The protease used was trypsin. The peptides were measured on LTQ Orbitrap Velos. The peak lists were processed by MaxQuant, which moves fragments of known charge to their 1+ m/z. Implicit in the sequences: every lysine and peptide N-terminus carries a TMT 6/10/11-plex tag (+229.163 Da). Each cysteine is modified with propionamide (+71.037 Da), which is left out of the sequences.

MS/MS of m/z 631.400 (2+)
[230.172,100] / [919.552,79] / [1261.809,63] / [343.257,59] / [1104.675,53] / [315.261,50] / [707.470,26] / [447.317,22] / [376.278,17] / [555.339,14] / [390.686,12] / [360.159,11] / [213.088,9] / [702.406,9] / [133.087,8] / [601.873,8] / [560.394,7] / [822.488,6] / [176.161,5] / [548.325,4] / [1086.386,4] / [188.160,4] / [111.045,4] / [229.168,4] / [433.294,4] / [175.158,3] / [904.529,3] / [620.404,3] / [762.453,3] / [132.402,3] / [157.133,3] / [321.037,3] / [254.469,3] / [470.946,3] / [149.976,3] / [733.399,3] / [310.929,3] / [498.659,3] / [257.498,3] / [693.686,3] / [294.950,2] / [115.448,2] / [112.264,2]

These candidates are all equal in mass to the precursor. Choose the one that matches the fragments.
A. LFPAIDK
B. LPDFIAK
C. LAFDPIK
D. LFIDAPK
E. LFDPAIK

Candidate B, LPDFIAK. Matched ions (b and y): 3 for A, 9 for B, 3 for C, 3 for D and 5 for E.

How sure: almost certain, 99%
Fragment annotation:
m/z 376.278: y1
m/z 447.317: y2
m/z 560.394: y3
m/z 707.470: y4
m/z 822.488: y5
m/z 919.552: y6
m/z 343.257: b1
m/z 555.339: b3
m/z 702.406: b4
m/z 315.261: a1
m/z 1261.809: precursor
m/z 213.088: int PD
m/z 360.159: int PDF
m/z 230.172: whole tag